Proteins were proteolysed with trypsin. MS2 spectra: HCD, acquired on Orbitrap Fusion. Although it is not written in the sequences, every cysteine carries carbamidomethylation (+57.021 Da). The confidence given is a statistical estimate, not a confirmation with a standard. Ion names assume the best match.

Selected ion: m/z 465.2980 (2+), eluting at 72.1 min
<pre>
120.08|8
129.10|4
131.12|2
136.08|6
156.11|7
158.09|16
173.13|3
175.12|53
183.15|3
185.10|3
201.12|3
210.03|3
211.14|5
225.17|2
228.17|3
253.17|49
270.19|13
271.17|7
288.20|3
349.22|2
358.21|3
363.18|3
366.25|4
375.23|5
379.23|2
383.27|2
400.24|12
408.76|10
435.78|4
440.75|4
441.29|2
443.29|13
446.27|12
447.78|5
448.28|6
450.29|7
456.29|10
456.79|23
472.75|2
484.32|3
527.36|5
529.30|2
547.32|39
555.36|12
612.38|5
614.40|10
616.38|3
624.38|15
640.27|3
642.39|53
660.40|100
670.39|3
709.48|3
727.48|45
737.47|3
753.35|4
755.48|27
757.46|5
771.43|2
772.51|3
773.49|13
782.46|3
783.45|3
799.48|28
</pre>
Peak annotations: 175.12 = y1, 288.20 = y2, 375.23 = y3, 446.27 = y4, 547.32 = y5, 660.40 = y6, 408.76 = y7^2, 270.19 = b2, 383.27 = b3, 484.32 = b4, 555.36 = b5, 642.39 = b6, 755.48 = b7, 158.09 = y1-NH3, 271.17 = y2-NH3, 358.21 = y3-NH3, 529.30 = y5-H2O, 799.48 = y7-NH3, 400.24 = y7-NH3^2, 253.17 = b2-NH3, 366.25 = b3-NH3, 624.38 = b6-H2O, 737.47 = b7-H2O, 527.36 = a5, 614.40 = a6, 727.48 = a7, 456.29 = precursor-H2O^2, 456.79 = precursor-NH3^2, 173.13 = int SL-CO, 201.12 = int SL
Possible identities:
  LRLTASLR (confidence 99%)
Modified residues: none; Molecular formula: C40H76N14O11; Monoisotopic mass: 928.5818 Da; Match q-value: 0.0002; Neutral mass: 928.581 Da; Order not fixed by the main ion series: none